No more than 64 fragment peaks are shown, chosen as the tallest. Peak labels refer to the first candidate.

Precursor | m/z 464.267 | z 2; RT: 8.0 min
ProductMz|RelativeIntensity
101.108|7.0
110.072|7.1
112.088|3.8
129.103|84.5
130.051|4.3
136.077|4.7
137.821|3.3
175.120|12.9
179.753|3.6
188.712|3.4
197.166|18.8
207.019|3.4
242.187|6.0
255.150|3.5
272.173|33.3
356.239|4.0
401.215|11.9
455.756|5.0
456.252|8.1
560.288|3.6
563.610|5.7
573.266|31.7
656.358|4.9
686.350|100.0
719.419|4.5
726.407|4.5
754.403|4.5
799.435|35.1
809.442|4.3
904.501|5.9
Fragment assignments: 175.120 [y1 +R] | 272.173 [y2 +P] | 401.215 [y3 +E] | 573.266 [y5 +GD] | 686.350 [y6 +L] | 799.435 [y7 +I] | 242.187 [b2 +KI] | 255.150 [y2-17] | 101.108 [a1] | 455.756 [precursor-17^2+] | 112.088 [imm(R-17)]
Putative peptide: KILGDEPR [confident]
Molecular formula: C40H70N12O13 | Calculated monoisotopic mass: 926.5185 Da | Intensity explained: 58% | Protein: L-serine deaminase (DEACI_0847, A0A8S0WQN3) | Taxon: Acididesulfobacillus acetoxydans | Measured neutral mass: 926.519 Da | Residues whose order the peaks leave open: G4-D5

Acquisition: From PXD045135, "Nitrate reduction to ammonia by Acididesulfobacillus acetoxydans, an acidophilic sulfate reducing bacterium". Species of origin: Acididesulfobacillus acetoxydans. Sample conditions: strain: DSM 29876; material: cells; medium: anoxic basal medium with glycerol and yeast extract; time: mid-exponential phase; treatment: sulfate as electron acceptor (20 mM sulfate). Proteins were proteolysed with trypsin. The instrument in this experiment was Orbitrap Exploris 480; ions were fragmented by HCD.